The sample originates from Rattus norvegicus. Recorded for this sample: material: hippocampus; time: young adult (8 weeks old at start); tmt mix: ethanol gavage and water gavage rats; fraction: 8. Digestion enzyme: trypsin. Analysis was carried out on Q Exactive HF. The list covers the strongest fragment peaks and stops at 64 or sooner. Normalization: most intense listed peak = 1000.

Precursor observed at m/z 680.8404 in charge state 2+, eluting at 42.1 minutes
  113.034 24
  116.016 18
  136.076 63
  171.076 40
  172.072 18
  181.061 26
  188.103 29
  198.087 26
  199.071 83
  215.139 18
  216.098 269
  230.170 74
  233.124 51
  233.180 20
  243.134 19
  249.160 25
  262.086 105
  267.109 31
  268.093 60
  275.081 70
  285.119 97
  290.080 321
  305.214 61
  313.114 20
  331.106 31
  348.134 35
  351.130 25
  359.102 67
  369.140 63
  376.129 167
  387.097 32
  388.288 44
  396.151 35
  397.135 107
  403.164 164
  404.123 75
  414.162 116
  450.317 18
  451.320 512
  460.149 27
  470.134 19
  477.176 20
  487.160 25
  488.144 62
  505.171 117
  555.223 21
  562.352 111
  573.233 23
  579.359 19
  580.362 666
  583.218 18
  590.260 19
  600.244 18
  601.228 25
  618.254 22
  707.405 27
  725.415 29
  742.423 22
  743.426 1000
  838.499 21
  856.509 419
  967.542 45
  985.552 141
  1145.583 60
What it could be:
* TNC(+57.02)ELYEK(+304.21) [99%]
Monoisotopic mass: 1359.6665 Da
Error: -0.2 ppm
Intensity explained: 81%
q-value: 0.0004
Taxon: Rattus norvegicus
Residues the ladder does not order: T1-N2
Fragment matches:
451.32	y1
580.36	y2
743.43	y3
856.51	y4
985.55	y5
1145.58	y6
216.10	b2
376.13	b3
505.17	b4
618.25	b5
562.35	y2-18
725.42	y3-18
838.50	y4-18
967.54	y5-18
198.09	b2-18
199.07	b2-17
359.10	b3-17
487.16	b4-18
488.14	b4-17
600.24	b5-18
601.23	b5-17
188.10	a2
348.13	a3
477.18	a4
590.26	a5
215.14	int. EL-28
243.13	int. EL
262.09	int. C(+57.02)E-28
275.08	int. NC(+57.02)
290.08	int. C(+57.02)E
403.16	int. C(+57.02)EL
404.12	int. NC(+57.02)E
136.08	Y immonium
305.21	whole tag